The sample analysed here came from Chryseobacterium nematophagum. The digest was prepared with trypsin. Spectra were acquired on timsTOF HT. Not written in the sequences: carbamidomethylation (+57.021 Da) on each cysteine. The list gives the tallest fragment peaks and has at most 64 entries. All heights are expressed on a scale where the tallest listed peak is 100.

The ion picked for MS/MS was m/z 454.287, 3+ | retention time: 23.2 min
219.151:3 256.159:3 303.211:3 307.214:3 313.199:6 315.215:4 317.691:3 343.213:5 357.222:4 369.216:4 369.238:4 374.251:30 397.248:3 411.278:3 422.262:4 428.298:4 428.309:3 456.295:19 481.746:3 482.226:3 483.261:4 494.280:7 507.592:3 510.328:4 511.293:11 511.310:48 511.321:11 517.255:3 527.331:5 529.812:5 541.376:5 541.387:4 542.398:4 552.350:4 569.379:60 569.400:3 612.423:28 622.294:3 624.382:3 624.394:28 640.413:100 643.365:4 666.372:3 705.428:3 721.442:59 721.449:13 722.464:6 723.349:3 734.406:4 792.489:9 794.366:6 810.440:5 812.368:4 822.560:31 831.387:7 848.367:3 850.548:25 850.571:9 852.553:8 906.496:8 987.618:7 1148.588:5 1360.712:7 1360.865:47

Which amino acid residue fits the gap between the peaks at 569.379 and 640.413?
Delta = 71.034; match: alanine (A) (residue mass 71.037).

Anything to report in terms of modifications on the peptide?
No, none.

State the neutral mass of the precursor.
The calculation (m/z − 1.00728) × 3 returns 1359.839 Da.

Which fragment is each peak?
303.211: y(2) +KR, 374.251: y(3) +A, 511.310: y(4) +H, 256.159: y(4)++, 624.394: y(5) +L, 721.449: y(6) +P, 792.489: y(7) +A, 343.213: b(3) +SRV, 456.295: b(4) +I, 569.379: b(5) +L, 640.413: b(6) +A, 369.238: b(7)++ +P, 850.548: b(8) +L, 987.618: b(9) +H, 357.222: y(3)-NH3, 494.280: y(4)-NH3, 552.350: b(5)-NH3, 315.215: a(3), 428.298: a(4), 541.387: a(5), 612.423: a(6), 822.560: a(8), 1360.865: precursor

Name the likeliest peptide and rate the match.
* SRVILAPLHAKR, very likely

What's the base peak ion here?
m/z: 640.413 | Ion: b(6) | Description: the first 6 residues (SRVILA), charge 1+

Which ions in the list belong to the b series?
b3, b4, b5, b6, b7, b8 and b9.